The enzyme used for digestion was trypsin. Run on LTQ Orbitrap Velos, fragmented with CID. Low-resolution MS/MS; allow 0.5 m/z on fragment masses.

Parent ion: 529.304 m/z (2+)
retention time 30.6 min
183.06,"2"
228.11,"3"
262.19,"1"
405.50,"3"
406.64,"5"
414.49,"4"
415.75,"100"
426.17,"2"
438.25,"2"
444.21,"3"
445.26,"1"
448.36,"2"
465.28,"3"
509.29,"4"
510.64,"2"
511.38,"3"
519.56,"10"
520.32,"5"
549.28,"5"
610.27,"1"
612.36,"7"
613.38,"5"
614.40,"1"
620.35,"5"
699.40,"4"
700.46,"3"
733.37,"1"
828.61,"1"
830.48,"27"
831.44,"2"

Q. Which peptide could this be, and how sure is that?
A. AGVPLATSVSR
Certainty: very high

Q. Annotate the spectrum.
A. 262.19 -> y2 | 448.36 -> y4 | 549.28 -> y5 | 620.35 -> y6 | 830.48 -> y8 | 415.75 -> y8^2 | 465.28 -> y9^2 | 228.11 -> b3 | 438.25 -> b5 | 509.29 -> b6 | 831.44 -> y8+i